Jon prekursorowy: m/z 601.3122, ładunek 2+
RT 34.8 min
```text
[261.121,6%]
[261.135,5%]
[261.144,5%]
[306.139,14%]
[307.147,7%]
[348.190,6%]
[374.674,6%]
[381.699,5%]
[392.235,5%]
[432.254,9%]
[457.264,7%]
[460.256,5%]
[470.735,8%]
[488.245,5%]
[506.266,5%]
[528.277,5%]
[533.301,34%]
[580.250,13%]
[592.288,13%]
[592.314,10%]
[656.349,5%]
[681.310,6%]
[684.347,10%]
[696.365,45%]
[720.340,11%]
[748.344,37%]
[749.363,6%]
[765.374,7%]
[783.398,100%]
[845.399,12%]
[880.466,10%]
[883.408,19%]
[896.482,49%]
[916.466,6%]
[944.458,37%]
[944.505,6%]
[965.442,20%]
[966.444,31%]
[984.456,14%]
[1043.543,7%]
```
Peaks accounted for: 432.25: y4, 533.30: y5 +T, 696.37: y6 +Y, 783.40: y7 +S, 896.48: y8 +L, 1043.54: y9 +F, 306.14: b3 +TGF, 506.27: b5 +LS, 765.37: y7-H2O, 488.25: b5-H2O, 592.31: parent-H2O²⁺, 348.19: internal FLS
Top hit: TGFLSYTVTGR
Chance of being right: 99%
Modifications: none; Molecular formula: C54H84N14O17; Precursor error: -3.4 ppm; Backbone bonds with an ion: 6 of 10; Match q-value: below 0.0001; From protein: TonB dependent receptor (CCNA_02743, A0A0H3C9W4); Position in protein: 514-524; Species: Caulobacter vibrioides; Observed mass: 1200.610 Da

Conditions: The sample material stems from Caulobacter vibrioides NA1000. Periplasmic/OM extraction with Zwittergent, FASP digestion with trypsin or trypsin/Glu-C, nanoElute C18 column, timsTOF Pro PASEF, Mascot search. The digesting enzyme was trypsin. The instrument in this experiment was timsTOF Pro.